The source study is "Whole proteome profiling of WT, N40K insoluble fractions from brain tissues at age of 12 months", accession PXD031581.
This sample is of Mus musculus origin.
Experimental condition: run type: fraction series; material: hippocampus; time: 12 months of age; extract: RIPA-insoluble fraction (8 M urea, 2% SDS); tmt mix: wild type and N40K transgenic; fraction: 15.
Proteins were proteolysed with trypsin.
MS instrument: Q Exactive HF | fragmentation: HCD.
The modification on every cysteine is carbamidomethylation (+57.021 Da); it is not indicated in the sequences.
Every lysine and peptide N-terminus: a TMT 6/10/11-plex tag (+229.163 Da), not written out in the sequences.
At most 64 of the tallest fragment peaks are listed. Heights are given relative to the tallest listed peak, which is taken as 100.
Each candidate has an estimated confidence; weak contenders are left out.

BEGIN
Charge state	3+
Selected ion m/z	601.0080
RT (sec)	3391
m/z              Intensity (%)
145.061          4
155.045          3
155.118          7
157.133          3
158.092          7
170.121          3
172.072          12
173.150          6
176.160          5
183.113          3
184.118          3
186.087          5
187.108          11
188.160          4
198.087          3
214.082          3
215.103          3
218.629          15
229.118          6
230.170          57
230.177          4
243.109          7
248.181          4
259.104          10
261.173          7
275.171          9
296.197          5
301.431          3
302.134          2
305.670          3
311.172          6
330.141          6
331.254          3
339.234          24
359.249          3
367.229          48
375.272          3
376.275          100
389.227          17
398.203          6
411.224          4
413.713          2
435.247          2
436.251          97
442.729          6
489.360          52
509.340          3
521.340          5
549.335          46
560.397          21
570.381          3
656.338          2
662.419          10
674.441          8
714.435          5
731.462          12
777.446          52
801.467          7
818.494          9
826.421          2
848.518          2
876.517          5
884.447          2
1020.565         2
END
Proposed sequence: unassigned
Measured neutral mass: 1800.002 Da